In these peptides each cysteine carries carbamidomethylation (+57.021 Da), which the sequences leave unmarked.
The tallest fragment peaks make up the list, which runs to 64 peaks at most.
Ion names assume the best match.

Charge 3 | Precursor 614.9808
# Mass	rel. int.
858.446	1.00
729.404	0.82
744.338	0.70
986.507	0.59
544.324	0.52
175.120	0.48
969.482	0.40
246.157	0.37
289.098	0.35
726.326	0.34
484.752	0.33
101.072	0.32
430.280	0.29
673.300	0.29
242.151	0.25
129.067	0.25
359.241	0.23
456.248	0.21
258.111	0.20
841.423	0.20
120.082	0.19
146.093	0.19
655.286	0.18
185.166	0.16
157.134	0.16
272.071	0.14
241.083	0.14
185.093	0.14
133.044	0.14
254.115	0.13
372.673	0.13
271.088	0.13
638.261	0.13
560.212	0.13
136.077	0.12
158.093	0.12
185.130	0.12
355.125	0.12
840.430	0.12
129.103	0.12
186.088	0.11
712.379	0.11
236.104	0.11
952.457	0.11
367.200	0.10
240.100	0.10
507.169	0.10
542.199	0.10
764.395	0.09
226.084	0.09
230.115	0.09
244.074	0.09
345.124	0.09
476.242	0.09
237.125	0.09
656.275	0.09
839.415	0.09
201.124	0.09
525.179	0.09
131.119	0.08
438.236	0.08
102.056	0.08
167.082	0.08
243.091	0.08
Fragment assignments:
| m/z | ion |
|---|---|
| 175.120 | y1 +R |
| 246.157 | y2 +A |
| 359.241 | y3 +L |
| 430.280 | y4 +A |
| 544.324 | y5 +N |
| 729.404 | y7 +NA |
| 858.446 | y8 +E |
| 986.507 | y9 +Q |
| 289.098 | b2 +QC |
| 560.212 | b5 +PSS |
| 673.300 | b6 +L |
| 744.338 | b7 +A |
| 158.093 | y1-NH3 |
| 712.379 | y7-NH3 |
| 840.430 | y8-H2O |
| 841.423 | y8-NH3 |
| 969.482 | y9-NH3 |
| 484.752 | y9-H2O++ |
| 271.088 | b2-H2O |
| 272.071 | b2-NH3 |
| 655.286 | b6-H2O |
| 656.275 | b6-NH3 |
| 726.326 | b7-H2O |
| 839.415 | b8-H2O |
| 101.072 | a1 |
| 157.134 | internal-LA-CO |
| 167.082 | internal-PS-H2O |
| 185.093 | internal-PS |
| 185.130 | internal-LA |
| 186.088 | internal-NA |
| 201.124 | internal-SL |
| 230.115 | internal-QE-CO |
| 240.100 | internal-QE-H2O |
| 242.151 | internal-IQ |
| 258.111 | internal-QE |
| 345.124 | internal-CPS |
| 456.248 | internal-PSSLA |
| 102.056 | imm E |
| 133.044 | imm C(cam) |
Proposed peptide: QCPSSLAIQENANALAR, 99%
PTMs: only the fixed ones
Chemical formula: C75H127N25O27S
Precursor error: +8.2 ppm
Intensity explained: 77%
Cleavages seen: 12 of 16
Taxon: Homo sapiens
Neutral mass: 1841.921 Da
Residues the ladder does not order: Q1-C2, P3-S5, N11-A12

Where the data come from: This one is from Homo sapiens. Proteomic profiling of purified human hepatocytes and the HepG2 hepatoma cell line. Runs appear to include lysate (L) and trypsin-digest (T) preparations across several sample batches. Experimental condition: method: Q Exactive, LC-MS/MS. Acquired with HCD fragmentation.